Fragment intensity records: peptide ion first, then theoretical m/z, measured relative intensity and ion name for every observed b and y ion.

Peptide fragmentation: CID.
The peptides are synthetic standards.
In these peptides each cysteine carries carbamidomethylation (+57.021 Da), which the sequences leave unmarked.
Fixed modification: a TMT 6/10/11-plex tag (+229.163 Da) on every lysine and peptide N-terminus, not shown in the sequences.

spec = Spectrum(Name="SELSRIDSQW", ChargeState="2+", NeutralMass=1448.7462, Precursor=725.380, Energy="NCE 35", Mz=np.array([317.202,401.735,402.704,420.188,446.245,458.277,515.790,559.329,623.335,646.361,802.462,804.400,891.432,1004.516,1030.573,1117.605,1133.559,1245.664]), int=np.array([3.00,8.00,2.00,1.00,9.00,3.00,100.00,12.00,23.00,4.00,3.00,2.00,4.00,9.00,4.00,1.00,4.00,2.00]), annotation=["b1","b5²⁺","y6²⁺","y3","b2","b6²⁺","b7²⁺","b3","b9²⁺","b4","b5","y6","y7","y8","b7","b8","y9","b9"])

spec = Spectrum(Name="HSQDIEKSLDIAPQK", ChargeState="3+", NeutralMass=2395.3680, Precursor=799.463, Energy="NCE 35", Mz=np.array([376.276,504.334,601.387,648.869,672.424,692.385,697.347,729.458,748.927,785.508,806.441,850.522,862.983,898.501,900.535,908.035,939.473,947.028,1015.580]), int=np.array([39.99,6.67,66.65,13.33,26.66,20.00,26.66,20.00,33.33,100.00,46.66,39.99,26.66,66.65,13.33,6.67,13.33,20.00,20.00]), annotation=["y1","y2","y3","b7²⁺","y4","b8²⁺","b4","y9²⁺","b9²⁺","y5","b10²⁺","y11²⁺","b11²⁺","b12²⁺","y6","y12²⁺","b6","b13²⁺","y14²⁺"])

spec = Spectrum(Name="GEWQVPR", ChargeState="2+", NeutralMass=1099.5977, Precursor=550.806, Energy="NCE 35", Mz=np.array([175.119,272.172,287.192,343.193,371.240,416.234,499.299,602.314,685.378,730.372,814.421,829.441,926.493]), int=np.array([10.00,24.00,13.00,2.00,9.00,70.02,8.00,21.00,71.00,98.00,7.00,100.00,11.00]), annotation=["y1","y2","b1","y5²⁺","y3","b2","y4","b3","y5","b4","y6","b5","b6"])

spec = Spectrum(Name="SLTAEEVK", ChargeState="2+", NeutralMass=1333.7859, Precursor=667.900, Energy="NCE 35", Mz=np.array([317.202,376.276,430.286,475.344,531.334,602.371,604.387,731.414,733.429,804.466,860.456,905.514,959.525,1018.598]), int=np.array([42.99,93.99,42.99,83.01,46.00,66.02,68.99,70.02,71.00,60.01,100.00,87.99,74.02,46.00]), annotation=["b1","y1","b2","y2","b3","b4","y3","b5","y4","y5","b6","y6","b7","y7"])

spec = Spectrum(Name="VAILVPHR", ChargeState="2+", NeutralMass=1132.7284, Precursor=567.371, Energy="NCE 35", Mz=np.array([175.119,312.178,329.239,400.276,409.231,480.316,508.299,513.360,621.383,626.444,725.512,734.467,805.504,822.565,959.624]), int=np.array([20.00,2.00,31.01,30.00,28.00,6.00,14.00,37.01,25.00,56.01,100.00,20.00,72.02,3.00,24.00]), annotation=["y1","y2","b1","b2","y3","b7²⁺","y4","b3","y5","b4","b5","y6","y7","b6","b7"])